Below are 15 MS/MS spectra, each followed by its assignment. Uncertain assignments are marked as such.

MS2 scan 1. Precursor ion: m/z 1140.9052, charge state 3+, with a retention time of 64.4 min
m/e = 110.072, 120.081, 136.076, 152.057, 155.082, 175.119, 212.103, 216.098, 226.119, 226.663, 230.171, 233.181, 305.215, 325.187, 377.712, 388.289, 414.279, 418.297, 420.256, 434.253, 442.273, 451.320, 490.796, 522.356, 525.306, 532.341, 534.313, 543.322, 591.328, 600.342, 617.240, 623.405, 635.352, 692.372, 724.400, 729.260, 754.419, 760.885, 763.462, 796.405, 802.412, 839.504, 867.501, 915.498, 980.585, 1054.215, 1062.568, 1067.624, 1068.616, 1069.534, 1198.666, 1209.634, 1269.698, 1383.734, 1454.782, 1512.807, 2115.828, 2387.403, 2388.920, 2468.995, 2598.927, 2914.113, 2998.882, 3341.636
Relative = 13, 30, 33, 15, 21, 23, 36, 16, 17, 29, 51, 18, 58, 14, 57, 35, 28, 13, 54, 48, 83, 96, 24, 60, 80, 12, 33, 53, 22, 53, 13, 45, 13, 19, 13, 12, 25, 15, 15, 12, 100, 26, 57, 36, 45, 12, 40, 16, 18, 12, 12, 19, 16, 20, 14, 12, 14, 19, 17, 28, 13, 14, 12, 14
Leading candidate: [+304.2071]-HTGPGLLSMANSGP[+15.9949]NTNGSQFFLTCDK[+304.2071] with an M+2 precursor
Reliability: fairly confident, 90%
Fragment ions: 451.320 is y1, 442.273 is b1, 543.322 is b2, 600.342 is b3, 754.419 is b5, 377.712 is b5(2+), 867.501 is b6, 434.253 is b6(2+), 980.585 is b7, 490.796 is b7(2+), 1067.624 is b8, 534.313 is b8(2+), 1198.666 is b9, 1269.698 is b10, 635.352 is b10(2+), 1383.734 is b11, 692.372 is b11(2+), 525.306 is b2-H2O, 414.279 is a1, 839.504 is a6, 155.082 is internal GP, 212.103 is internal GPG, 216.098 is internal NT, 325.187 is internal GPGL, 110.072 is imm H, 120.081 is imm F, 305.215 is tag ion

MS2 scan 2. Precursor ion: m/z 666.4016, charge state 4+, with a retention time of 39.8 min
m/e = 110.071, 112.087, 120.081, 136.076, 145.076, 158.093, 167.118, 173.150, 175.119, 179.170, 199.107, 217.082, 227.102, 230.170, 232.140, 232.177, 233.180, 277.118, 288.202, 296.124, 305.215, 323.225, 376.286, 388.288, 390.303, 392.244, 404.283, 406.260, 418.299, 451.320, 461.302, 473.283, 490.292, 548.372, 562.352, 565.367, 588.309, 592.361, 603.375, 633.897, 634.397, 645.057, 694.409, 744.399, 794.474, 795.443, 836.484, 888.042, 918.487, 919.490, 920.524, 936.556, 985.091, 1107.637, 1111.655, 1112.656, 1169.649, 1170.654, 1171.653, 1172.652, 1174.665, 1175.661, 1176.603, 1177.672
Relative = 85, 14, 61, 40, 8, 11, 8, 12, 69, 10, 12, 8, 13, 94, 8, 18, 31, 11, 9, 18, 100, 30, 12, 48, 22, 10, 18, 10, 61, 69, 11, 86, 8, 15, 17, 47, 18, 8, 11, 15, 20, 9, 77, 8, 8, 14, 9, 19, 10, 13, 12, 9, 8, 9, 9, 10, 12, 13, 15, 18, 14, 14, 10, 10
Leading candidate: [+304.2071]-IFEPPPPK[+304.2071]K[+304.2071]QN[+0.9840]GAIGR
Reliability: confident, 99%
Fragment ions: 175.119 is y1, 232.140 is y2, 473.283 is y5, 588.309 is y6, 888.042 is y11(2+), 592.361 is y11(3+), 985.091 is y13(2+), 418.299 is b1, 565.367 is b2, 694.409 is b3, 158.093 is y1-NH3, 390.303 is a1, 112.087 is imm R-NH3, 120.081 is imm F, 305.215 is tag ion

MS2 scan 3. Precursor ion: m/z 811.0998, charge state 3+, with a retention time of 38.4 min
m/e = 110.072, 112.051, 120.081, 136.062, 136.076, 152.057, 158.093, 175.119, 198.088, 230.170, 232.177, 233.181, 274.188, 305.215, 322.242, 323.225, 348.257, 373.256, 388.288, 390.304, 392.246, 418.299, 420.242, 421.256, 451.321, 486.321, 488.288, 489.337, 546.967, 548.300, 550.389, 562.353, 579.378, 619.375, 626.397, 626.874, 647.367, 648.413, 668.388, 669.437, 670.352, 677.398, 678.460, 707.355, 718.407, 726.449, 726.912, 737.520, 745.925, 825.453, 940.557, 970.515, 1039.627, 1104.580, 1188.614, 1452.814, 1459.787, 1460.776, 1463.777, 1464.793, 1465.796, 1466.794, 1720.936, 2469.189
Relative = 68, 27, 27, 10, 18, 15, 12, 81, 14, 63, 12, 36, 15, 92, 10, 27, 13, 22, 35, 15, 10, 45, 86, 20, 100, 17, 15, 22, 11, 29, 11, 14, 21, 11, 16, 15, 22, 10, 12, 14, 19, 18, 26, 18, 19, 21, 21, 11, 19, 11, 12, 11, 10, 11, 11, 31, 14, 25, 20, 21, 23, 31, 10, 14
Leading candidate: [+304.2071]-N[+0.9840]QVAM[+15.9949]NPTNTVFDAK[+304.2071]R
Reliability: confident, 99%
Fragment ions: 175.119 is y1, 678.460 is y3, 940.557 is y5, 1039.627 is y6, 1452.814 is y10, 726.912 is y10(2+), 420.242 is b1, 548.300 is b2, 647.367 is b3, 718.407 is b4, 158.093 is y1-NH3, 1720.936 is y13-CH4SO, 392.246 is a1, 619.375 is a3, 120.081 is imm F, 305.215 is tag ion

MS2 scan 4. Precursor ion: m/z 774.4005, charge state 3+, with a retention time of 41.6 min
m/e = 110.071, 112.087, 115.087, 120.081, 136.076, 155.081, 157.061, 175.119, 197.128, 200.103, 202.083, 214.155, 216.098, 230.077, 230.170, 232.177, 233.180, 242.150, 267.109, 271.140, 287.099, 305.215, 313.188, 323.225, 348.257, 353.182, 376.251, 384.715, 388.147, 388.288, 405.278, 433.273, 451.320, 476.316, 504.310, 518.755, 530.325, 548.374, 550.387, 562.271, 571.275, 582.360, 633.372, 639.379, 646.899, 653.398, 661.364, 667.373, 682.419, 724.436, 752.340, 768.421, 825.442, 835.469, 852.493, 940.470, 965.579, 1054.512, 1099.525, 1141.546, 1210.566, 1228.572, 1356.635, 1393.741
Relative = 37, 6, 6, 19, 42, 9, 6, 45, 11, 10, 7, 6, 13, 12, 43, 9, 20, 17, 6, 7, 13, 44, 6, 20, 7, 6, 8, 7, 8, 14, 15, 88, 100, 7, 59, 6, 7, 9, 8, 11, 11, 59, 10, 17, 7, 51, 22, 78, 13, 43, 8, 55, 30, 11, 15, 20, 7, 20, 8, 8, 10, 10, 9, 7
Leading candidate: [+304.2071]-QAYTGN[+0.9840]NSSQIQAAMK[+304.2071]
Reliability: fairly confident, 95%
Fragment ions: 451.320 is y1, 582.360 is y2, 653.398 is y3, 724.436 is y4, 852.493 is y5, 965.579 is y6, 433.273 is b1, 504.310 is b2, 667.373 is b3, 768.421 is b4, 825.442 is b5, 940.470 is b6, 1054.512 is b7, 1141.546 is b8, 1228.572 is b9, 1356.635 is b10, 835.469 is y5-NH3, 1210.566 is b9-H2O, 405.278 is a1, 476.316 is a2, 639.379 is a3, 200.103 is internal QA, 202.083 is internal NS, 214.155 is internal QI-CO, 216.098 is internal SQ, 230.077 is internal N[+0.9840]N, 242.150 is internal QI, 271.140 is internal QAA, 287.099 is internal GN[+0.9840]N, 313.188 is internal IQA, 388.147 is internal TGN[+0.9840]N, 136.076 is imm Y, 305.215 is tag ion

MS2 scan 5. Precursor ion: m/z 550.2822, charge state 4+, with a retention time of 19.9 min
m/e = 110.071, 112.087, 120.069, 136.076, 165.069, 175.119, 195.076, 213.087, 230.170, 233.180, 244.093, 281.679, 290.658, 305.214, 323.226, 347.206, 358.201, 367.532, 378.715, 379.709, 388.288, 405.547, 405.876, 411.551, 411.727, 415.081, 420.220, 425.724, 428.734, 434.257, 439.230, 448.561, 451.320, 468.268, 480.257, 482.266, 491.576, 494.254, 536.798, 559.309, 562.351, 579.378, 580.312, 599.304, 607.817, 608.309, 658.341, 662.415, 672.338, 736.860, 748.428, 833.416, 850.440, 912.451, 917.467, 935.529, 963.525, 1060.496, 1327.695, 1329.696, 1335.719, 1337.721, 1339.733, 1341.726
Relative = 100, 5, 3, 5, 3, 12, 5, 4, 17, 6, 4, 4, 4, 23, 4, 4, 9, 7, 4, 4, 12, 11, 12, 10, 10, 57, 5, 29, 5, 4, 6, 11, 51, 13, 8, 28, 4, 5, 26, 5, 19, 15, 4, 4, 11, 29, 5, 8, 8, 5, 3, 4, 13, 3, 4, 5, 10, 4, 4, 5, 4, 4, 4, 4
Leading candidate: [+304.2071]-RMEELHN[+0.9840]QEM[+15.9949]QK[+304.2071]
Reliability: fairly confident, 85%
Alternatives: [+304.2071]-RMEELHNQ[+0.9840]EM[+15.9949]QK[+304.2071] [doubtful, 10%]
The doubt is over which residue is modified.
Fragment ions (top candidate): 451.320 is y1, 579.378 is y2, 850.440 is b4, 425.724 is b4(2+), 963.525 is b5, 482.266 is b5(2+), 367.532 is b6(3+), 608.309 is b7(2+), 405.876 is b7(3+), 672.338 is b8(2+), 448.561 is b8(3+), 736.860 is b9(2+), 491.576 is b9(3+), 562.351 is y2-NH3, 281.679 is y2-NH3(2+), 662.415 is y3-CH4SO, 833.416 is b4-NH3, 599.304 is b7-H2O(2+), 935.529 is a5, 244.093 is internal N[+0.9840]Q, 110.071 is imm H, 112.087 is imm R-NH3, 305.214 is tag ion

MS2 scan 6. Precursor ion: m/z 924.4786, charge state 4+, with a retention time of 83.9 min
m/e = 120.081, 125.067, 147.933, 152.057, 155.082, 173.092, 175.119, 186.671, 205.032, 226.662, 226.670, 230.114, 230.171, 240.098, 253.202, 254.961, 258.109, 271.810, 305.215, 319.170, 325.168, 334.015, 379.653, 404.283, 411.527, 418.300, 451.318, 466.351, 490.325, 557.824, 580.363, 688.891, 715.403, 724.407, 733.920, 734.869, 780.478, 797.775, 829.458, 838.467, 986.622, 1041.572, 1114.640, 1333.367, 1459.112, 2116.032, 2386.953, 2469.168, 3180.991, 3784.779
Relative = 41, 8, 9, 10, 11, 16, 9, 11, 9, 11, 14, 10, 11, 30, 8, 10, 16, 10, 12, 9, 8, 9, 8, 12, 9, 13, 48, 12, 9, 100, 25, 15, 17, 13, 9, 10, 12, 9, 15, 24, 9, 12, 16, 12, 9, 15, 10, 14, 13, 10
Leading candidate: [+304.2071]-EK[+304.2071]LC[+31.9898]YVALDFEQEMATAASSSSLEK[+304.2071]
Reliability: tentative, 40%
Fragment ions: 451.318 is y1, 580.363 is y2, 780.478 is y4, 1041.572 is y7, 490.325 is b3(2+), 1114.640 is b4, 557.824 is b4(2+), 688.891 is b6(2+), 724.407 is b7(2+), 838.467 is b9(2+), 715.403 is b7-H2O(2+), 829.458 is b9-H2O(2+), 155.082 is internal AT-H2O, 173.092 is internal AT, 230.114 is internal AAS, 240.098 is internal EQ-H2O, 258.109 is internal EQ, 120.081 is imm F, 305.215 is tag ion

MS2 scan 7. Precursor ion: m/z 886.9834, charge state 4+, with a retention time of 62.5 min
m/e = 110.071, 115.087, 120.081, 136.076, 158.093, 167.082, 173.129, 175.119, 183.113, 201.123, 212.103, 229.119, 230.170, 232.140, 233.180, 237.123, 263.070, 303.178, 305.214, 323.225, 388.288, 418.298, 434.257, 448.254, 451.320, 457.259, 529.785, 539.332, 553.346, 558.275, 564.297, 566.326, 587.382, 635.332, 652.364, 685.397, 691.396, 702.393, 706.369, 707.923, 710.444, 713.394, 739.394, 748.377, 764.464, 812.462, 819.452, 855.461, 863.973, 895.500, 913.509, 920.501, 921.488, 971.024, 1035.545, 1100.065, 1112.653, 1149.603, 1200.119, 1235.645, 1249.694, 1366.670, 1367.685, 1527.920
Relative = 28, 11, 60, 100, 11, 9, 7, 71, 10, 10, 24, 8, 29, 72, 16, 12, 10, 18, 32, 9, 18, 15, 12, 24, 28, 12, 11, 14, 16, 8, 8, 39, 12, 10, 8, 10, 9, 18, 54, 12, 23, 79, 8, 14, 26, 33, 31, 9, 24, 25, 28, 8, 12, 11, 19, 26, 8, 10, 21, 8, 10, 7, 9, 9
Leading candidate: [+304.2071]-EAFSLFDK[+304.2071]DGDGTITTK[+304.2071]ELGTVMR with an M+1 precursor
Reliability: tentative, 60%
Fragment ions: 175.119 is y1, 913.509 is y14(2+), 434.257 is b1, 652.364 is b3, 739.394 is b4, 158.093 is y1-NH3, 120.081 is imm F, 305.214 is tag ion

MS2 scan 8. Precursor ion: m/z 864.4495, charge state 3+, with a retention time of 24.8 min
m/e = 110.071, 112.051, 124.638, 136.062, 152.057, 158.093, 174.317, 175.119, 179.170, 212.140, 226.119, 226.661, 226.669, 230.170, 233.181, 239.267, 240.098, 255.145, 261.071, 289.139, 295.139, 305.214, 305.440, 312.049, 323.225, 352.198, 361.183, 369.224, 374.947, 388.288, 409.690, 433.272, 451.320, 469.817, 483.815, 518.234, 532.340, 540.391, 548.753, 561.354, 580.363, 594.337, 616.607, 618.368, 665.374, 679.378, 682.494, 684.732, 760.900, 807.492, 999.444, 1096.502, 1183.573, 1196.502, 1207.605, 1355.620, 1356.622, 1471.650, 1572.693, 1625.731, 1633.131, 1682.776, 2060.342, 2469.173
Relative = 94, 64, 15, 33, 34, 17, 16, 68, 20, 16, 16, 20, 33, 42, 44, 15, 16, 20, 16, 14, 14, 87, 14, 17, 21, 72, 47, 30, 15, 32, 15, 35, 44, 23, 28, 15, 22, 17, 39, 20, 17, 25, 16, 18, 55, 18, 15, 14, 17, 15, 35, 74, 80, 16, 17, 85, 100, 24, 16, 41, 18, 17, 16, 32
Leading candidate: [+304.2071]-QK[+304.2071]TPGN[+0.9840]GDGGSTSEAPQPPR with an M+1 precursor
Reliability: fairly confident, 90%
Fragment ions: 175.119 is y1, 369.224 is y3, 594.337 is y5, 665.374 is y6, 1183.573 is y12, 1355.620 is y14, 433.272 is b1, 483.815 is b3(2+), 532.340 is b4(2+), 618.368 is b6(2+), 158.093 is y1-NH3, 255.145 is y2-NH3, 352.198 is y3-NH3, 305.214 is tag ion, 1356.622 is y14+i

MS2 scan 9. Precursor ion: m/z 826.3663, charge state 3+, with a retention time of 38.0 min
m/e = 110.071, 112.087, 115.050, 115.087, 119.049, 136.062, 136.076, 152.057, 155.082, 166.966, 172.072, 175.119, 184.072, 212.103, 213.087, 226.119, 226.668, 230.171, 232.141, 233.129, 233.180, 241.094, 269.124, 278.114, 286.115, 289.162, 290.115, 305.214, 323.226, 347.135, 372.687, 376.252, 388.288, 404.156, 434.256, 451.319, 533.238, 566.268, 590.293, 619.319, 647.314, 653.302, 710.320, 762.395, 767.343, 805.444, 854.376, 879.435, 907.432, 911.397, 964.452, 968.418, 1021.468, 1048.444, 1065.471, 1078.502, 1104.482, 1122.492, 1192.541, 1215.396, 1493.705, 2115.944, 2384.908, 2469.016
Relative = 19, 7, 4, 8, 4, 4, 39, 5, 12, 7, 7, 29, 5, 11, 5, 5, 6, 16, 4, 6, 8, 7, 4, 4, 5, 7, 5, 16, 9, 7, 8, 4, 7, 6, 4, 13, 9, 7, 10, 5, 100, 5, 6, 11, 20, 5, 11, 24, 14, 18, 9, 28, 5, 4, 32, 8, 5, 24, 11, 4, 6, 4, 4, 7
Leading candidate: [+304.2071]-N[-17.0265]MGGPYGGGNYGPGGSGGSGGYGGR
Reliability: leaning, 70%
Fragment ions: 175.119 is y1, 232.141 is y2, 289.162 is y3, 566.268 is y6, 653.302 is y7, 710.320 is y8, 767.343 is y9, 854.376 is y10, 911.397 is y11, 968.418 is y12, 1065.471 is y13, 533.238 is y13(2+), 1122.492 is y14, 590.293 is b3, 647.314 is b4, 907.432 is b6, 964.452 is b7, 1021.468 is b8, 1078.502 is b9, 1192.541 is b10, 1048.444 is y13-NH3, 1104.482 is y14-H2O, 619.319 is a4, 879.435 is a6, 115.050 is internal GG, 155.082 is internal GP, 172.072 is internal GN, 212.103 is internal GGP, 269.124 is internal GPGG, 278.114 is internal NY, 286.115 is internal GGGN, 112.087 is imm R-NH3, 136.076 is imm Y, 305.214 is tag ion

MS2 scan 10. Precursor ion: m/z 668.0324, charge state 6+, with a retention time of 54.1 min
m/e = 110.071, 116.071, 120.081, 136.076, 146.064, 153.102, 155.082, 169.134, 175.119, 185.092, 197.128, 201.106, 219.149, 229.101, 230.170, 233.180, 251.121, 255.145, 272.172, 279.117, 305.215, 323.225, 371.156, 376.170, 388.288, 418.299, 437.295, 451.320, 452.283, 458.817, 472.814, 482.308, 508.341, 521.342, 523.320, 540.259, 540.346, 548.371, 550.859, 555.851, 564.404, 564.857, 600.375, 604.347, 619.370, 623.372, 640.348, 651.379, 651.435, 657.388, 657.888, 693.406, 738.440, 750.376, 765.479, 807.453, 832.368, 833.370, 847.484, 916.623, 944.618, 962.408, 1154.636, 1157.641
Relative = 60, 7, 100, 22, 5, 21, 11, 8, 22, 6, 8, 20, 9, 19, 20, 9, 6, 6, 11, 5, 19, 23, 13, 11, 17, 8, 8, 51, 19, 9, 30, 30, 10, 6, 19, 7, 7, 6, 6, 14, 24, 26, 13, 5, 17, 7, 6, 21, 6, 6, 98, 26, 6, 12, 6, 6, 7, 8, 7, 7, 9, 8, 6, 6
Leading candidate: [+304.2071]-RVIISAPSADAPMFVMGVNHEK[+304.2071]YDNSLK[+304.2071] with an M+1 precursor
Reliability: tentative, 50%
Alternatives: [+304.2071]-RVIISAPSADAPMFVMGVN[+0.9840]HEK[+304.2071]YDNSLK[+304.2071] [doubtful, 35%]
Deamidation and a 13C precursor both add about 1 Da.
Fragment ions (top candidate): 451.320 is y1, 564.404 is y2, 651.435 is y3, 765.479 is y4, 738.440 is y7(2+), 437.295 is b5(2+), 944.618 is b6, 472.814 is b6(2+), 521.342 is b7(2+), 564.857 is b8(2+), 600.375 is b9(2+), 657.888 is b10(2+), 693.406 is b11(2+), 807.453 is b13(2+), 555.851 is b8-H2O(2+), 916.623 is a6, 185.092 is internal PS, 201.106 is internal PM-CO, 229.101 is internal PM, 251.121 is internal MF-CO, 279.117 is internal MF, 371.156 is internal PSAD, 376.170 is internal PMF, 110.071 is imm H, 120.081 is imm F, 136.076 is imm Y, 305.215 is tag ion

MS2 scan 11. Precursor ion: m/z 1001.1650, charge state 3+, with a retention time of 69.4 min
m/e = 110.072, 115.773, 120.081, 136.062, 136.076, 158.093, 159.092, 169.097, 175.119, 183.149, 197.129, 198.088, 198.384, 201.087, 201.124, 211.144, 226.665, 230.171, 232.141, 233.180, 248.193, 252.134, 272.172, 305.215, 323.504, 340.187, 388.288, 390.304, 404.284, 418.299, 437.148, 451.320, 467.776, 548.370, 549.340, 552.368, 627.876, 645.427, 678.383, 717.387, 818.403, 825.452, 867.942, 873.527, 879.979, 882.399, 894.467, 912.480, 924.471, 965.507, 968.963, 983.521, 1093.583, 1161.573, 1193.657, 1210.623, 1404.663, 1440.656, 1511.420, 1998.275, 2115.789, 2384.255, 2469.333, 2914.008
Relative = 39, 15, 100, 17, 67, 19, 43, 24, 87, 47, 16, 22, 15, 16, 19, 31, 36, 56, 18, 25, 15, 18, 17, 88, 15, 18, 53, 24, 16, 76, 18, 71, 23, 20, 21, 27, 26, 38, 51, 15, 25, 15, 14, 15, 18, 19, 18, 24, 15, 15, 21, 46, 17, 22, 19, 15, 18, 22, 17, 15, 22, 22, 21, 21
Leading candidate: [+304.2071]-IMEFSAPLPLENETEISESGM[+15.9949]TVR with an M+1 precursor
Reliability: leaning, 80%
Alternatives: [+304.2071]-IMEFSAPLPLEN[+0.9840]ETEISESGM[+15.9949]TVR [doubtful, 10%]
Deamidation and a 13C precursor both add about 1 Da.
Fragment ions (top candidate): 175.119 is y1, 882.399 is y8, 418.299 is b1, 549.340 is b2, 678.383 is b3, 825.452 is b4, 912.480 is b5, 983.521 is b6, 1193.657 is b8, 158.093 is y1-NH3, 818.403 is y8-CH4SO, 1161.573 is y11-CH4SO, 1404.663 is y13-CH4SO, 894.467 is b5-H2O, 965.507 is b6-H2O, 390.304 is a1, 340.187 is internal PLE, 120.081 is imm F, 305.215 is tag ion

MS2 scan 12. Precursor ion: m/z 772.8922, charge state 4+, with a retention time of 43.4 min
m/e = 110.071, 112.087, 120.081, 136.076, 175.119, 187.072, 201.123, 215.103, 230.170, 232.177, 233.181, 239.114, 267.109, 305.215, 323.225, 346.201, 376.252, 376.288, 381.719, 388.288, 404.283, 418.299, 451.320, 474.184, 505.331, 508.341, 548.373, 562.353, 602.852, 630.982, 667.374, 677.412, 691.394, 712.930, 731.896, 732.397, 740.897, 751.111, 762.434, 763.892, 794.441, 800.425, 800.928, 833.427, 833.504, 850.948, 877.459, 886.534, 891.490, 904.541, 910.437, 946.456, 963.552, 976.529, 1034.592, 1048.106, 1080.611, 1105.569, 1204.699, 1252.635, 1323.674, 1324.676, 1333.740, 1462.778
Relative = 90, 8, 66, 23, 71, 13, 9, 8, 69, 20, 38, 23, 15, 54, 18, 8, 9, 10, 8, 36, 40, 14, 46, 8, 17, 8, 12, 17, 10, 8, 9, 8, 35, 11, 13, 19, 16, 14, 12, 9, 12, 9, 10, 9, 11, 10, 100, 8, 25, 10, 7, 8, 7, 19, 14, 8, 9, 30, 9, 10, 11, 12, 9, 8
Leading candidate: [+304.2071]-VTGEADVEFATHEEAVAAM[+15.9949]SK[+304.2071]DR with an M+1 precursor
Reliability: confident, 99%
Fragment ions: 175.119 is y1, 763.892 is y11(2+), 404.283 is b1, 505.331 is b2, 562.353 is b3, 691.394 is b4, 762.434 is b5, 877.459 is b6, 976.529 is b7, 1105.569 is b8, 1252.635 is b9, 1323.674 is b10, 910.437 is b14(2+), 963.552 is y6-CH4SO, 1034.592 is y7-CH4SO, 1204.699 is y9-CH4SO, 1333.740 is y10-CH4SO, 1462.778 is y11-CH4SO, 731.896 is y11-CH4SO(2+), 376.288 is a1, 187.072 is internal GE, 215.103 is internal DV, 239.114 is internal TH, 267.109 is internal HE, 667.374 is internal M[+15.9949]SK[+304.2071], 110.071 is imm H, 112.087 is imm R-NH3, 120.081 is imm F, 305.215 is tag ion, 732.397 is y11-CH4SO(2+)+i, 1324.676 is b10+i

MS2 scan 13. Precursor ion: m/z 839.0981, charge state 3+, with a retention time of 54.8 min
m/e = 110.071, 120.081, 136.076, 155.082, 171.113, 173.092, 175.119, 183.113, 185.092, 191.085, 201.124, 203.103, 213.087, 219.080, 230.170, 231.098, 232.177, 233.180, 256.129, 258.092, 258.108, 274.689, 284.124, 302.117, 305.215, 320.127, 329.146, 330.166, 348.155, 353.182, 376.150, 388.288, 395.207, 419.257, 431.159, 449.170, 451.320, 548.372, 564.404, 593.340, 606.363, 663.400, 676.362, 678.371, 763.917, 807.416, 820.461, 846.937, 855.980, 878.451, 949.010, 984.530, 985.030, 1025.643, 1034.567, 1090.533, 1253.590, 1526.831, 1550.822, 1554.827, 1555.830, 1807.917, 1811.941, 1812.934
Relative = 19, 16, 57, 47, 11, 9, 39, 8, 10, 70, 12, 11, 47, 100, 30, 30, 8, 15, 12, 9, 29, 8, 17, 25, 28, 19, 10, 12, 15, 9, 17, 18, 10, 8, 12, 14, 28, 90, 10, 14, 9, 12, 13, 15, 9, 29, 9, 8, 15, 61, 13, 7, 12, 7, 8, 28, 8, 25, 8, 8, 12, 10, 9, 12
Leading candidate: M[+15.9949]ATEVAADALGEEWK[+304.2071]GYVVR
Reliability: confident, 99%
Fragment ions: 175.119 is y1, 593.340 is y5, 1025.643 is y6, 606.363 is y7(2+), 1526.831 is y10, 763.917 is y10(2+), 820.461 is y11(2+), 855.980 is y12(2+), 949.010 is y14(2+), 984.530 is y15(2+), 219.080 is b2, 320.127 is b3, 449.170 is b4, 155.082 is b2-CH4SO, 256.129 is b3-CH4SO, 302.117 is b3-H2O, 431.159 is b4-H2O, 191.085 is a2, 258.108 is internal AAD, 329.146 is internal AADA, 330.166 is internal TEV, 136.076 is imm Y, 305.215 is tag ion, 985.030 is y15(2+)+i

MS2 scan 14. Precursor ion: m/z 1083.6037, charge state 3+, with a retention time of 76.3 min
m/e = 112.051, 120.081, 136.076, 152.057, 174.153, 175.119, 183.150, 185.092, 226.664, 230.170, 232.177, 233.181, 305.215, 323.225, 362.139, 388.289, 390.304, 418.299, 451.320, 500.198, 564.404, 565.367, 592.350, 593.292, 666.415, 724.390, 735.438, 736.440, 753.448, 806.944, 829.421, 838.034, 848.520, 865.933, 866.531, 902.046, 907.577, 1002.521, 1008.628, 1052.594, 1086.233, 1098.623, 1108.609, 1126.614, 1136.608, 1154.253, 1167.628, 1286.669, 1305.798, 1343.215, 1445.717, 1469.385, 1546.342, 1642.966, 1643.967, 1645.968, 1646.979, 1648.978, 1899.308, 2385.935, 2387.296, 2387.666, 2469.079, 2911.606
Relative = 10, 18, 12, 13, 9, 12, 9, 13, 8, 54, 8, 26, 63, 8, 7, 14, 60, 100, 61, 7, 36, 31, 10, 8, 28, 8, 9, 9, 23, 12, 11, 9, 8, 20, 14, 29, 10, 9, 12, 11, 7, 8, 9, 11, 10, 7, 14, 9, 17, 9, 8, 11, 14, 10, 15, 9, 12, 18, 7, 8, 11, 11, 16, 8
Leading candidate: [+304.2071]-IFTSIGEDYDERVLPSITTEILK[+304.2071] with an M+1 precursor
Reliability: confident, 99%
Fragment ions: 451.320 is y1, 564.404 is y2, 907.577 is y5, 1008.628 is y6, 1305.798 is y9, 902.046 is y13(2+), 418.299 is b1, 565.367 is b2, 666.415 is b3, 753.448 is b4, 866.531 is b5, 1052.594 is b7, 1167.628 is b8, 1445.717 is b10, 865.933 is b12(2+), 735.438 is b4-H2O, 848.520 is b5-H2O, 390.304 is a1, 185.092 is internal PS, 120.081 is imm F, 136.076 is imm Y, 305.215 is tag ion, 736.440 is b4-H2O+i

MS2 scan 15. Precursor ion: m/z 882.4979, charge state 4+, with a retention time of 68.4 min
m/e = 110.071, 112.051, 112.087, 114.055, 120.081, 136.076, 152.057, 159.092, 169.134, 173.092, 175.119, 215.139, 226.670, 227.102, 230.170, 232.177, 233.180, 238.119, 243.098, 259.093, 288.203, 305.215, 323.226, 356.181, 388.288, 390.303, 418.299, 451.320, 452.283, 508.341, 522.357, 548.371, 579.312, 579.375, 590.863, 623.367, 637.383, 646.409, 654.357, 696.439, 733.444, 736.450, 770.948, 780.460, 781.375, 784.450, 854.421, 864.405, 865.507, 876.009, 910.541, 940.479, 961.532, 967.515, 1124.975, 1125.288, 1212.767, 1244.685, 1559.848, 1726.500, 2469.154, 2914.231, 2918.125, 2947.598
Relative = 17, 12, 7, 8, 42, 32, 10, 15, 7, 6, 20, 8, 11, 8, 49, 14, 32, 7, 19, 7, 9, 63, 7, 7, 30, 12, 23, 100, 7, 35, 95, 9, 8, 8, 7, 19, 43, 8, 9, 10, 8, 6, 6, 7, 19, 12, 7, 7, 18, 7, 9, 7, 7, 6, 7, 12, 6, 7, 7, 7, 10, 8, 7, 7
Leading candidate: [+304.2071]-ILDSVGIEADDDRLNK[+304.2071]VISELN[+0.9840]GK[+304.2071]
Reliability: fairly confident, 90%
Fragment ions: 451.320 is y1, 508.341 is y2, 623.367 is y3, 736.450 is y4, 418.299 is b1, 646.409 is b3, 733.444 is b4, 390.303 is a1, 112.087 is imm R-NH3, 305.215 is tag ion

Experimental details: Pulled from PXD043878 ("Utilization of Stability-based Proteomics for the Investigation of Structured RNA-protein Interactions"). The biological source of the sample is Homo sapiens. LNCaP nuclear lysates treated with RNA ligands; SPROX, TPP or triple helix pulldown; iFASP digestion, TMT 16-plex labelling, offline C18 cleanup; LC-MS/MS on Orbitrap Exploris 480. Conditions of this sample: strain: LNCaP; material: nuclear lysate. enzyme=trypsin. Acquisition details: instrument Orbitrap Exploris 480, fragmentation HCD.